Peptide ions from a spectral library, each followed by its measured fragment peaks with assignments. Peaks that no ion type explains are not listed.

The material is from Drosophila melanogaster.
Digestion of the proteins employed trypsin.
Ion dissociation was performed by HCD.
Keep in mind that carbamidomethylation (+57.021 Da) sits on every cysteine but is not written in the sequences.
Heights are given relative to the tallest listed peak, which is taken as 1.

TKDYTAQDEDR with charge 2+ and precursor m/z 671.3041
mz:175.12 intensity:0.31 annotation:y1,
mz:230.15 intensity:0.31 annotation:b2,
mz:419.19 intensity:0.19 annotation:y3,
mz:733.31 intensity:0.19 annotation:y6,
mz:834.36 intensity:0.33 annotation:y7,
mz:997.43 intensity:0.35 annotation:y8,
mz:1112.46 intensity:1.00 annotation:y9
Match confidence: secure

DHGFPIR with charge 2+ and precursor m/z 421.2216
mz:110.07 intensity:0.20 annotation:H immonium,
mz:112.09 intensity:0.03 annotation:R-NH3 immonium,
mz:120.08 intensity:0.02 annotation:F immonium,
mz:157.11 intensity:0.01 annotation:y1-H2O,
mz:158.09 intensity:0.04 annotation:y1-NH3,
mz:175.12 intensity:0.36 annotation:y1,
mz:183.15 intensity:0.02 annotation:internal PI-CO,
mz:195.09 intensity:0.03 annotation:internal HG,
mz:211.15 intensity:0.04 annotation:internal PI,
mz:225.10 intensity:0.21 annotation:a2,
mz:235.08 intensity:0.10 annotation:b2-H2O,
mz:253.09 intensity:0.59 annotation:b2,
mz:271.18 intensity:0.01 annotation:y2-NH3,
mz:288.20 intensity:0.01 annotation:y2,
mz:292.11 intensity:0.08 annotation:b3-H2O,
mz:302.15 intensity:0.02 annotation:internal GFP,
mz:310.12 intensity:0.14 annotation:b3,
mz:342.16 intensity:0.01 annotation:internal HGF,
mz:363.71 intensity:0.18 annotation:y6 2+,
mz:368.23 intensity:0.12 annotation:y3-NH3,
mz:385.26 intensity:0.24 annotation:y3,
mz:412.22 intensity:0.09 annotation:parent-H2O 2+,
mz:429.19 intensity:0.03 annotation:a4,
mz:439.18 intensity:0.02 annotation:b4-H2O,
mz:457.19 intensity:0.04 annotation:b4,
mz:532.33 intensity:0.16 annotation:y4,
mz:554.24 intensity:0.01 annotation:b5,
mz:572.32 intensity:0.02 annotation:y5-NH3,
mz:589.35 intensity:1.00 annotation:y5
Match confidence: secure